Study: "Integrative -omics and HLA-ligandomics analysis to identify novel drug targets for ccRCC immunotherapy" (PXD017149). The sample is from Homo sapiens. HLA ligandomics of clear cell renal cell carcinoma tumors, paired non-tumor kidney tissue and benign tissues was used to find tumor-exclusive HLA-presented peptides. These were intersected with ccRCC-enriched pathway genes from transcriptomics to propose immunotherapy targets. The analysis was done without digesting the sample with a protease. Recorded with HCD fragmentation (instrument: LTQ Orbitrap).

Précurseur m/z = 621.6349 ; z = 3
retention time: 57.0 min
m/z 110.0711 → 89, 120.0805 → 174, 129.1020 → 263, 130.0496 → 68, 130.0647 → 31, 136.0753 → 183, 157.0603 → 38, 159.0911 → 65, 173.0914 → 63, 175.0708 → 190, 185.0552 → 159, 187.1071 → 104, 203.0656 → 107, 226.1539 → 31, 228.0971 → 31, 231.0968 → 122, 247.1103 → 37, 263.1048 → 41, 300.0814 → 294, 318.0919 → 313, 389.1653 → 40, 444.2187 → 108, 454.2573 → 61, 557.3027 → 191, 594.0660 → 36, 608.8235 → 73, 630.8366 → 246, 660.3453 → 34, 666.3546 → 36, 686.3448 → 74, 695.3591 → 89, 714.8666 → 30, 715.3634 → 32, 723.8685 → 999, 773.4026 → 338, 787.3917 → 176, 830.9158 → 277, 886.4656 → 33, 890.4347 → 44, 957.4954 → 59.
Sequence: DSDVGEFRAVTELGRPD
Est. probability: 0.99
Mods: none
Mass error: +1.2 ppm
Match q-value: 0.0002
Protein match: HLA class II histocompatibility antigen, DRB1 beta chain (HLA-DRB1, P01911)
Protein positions: 70-86
Organism: Homo sapiens
Precursor neutral mass: 1861.883 Da
Stretches of unproven order: D1-S2, F7-R8, G14-R15, P16-D17
Fragment annotation: y2 = 231.0968; y4 = 444.2187; y5 = 557.3027; y6 = 686.3448; y7 = 787.3917; y8 = 886.4656; y9 = 957.4954; y11++ = 630.8366; y12++ = 695.3591; y13++ = 723.8685; y14++ = 773.4026; y15++ = 830.9158; b2 = 203.0656; b3 = 318.0919; y13-H2O++ = 714.8666; b2-H2O = 185.0552; b3-H2O = 300.0814; a2 = 175.0708; F immonium = 120.0805; y13-H2O++ M+1 = 715.3634